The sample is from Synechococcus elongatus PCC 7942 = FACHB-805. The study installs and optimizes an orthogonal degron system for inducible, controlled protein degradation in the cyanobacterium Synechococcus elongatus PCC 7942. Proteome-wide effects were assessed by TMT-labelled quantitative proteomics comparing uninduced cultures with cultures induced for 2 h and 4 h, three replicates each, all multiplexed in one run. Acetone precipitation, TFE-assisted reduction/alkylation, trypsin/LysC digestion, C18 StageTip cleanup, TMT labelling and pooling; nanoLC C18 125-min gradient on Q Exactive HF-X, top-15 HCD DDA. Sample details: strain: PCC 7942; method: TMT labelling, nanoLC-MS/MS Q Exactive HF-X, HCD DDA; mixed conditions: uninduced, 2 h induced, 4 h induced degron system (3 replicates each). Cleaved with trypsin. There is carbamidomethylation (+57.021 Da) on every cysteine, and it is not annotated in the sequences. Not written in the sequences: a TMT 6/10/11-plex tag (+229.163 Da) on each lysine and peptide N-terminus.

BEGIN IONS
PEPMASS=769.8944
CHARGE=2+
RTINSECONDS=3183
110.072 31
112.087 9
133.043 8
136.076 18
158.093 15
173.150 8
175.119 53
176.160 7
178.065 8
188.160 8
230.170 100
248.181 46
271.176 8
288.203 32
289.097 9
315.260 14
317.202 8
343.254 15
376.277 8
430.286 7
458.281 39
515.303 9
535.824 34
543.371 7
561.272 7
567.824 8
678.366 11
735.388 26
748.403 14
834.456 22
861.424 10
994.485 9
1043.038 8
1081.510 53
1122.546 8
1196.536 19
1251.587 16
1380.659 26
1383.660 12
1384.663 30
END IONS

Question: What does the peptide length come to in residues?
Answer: Length: 11 residues.

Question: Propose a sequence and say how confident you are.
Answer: LDGYGVCQELR, confident

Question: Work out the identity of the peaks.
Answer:
mz,ion
230.170,whole tag
1081.510,y9
175.119,y1
458.281,b2
288.203,y2
735.388,b5
834.456,b6
1196.536,y10
136.076,Y immonium
1251.587,b9
158.093,y1-NH3
343.254,b1
315.260,a1
678.366,b4
861.424,y7
994.485,b7
289.097,CQ internal
515.303,b3
112.087,R-NH3 immonium
271.176,y2-NH3
133.043,C(cam) immonium
1122.546,b8
430.286,a2

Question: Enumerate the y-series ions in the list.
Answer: y1, y2, y7, y9 and y10.

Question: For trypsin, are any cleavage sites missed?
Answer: There are none.

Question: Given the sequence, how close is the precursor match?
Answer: Against the calculated m/z of 769.8954, the error is -1.2 ppm.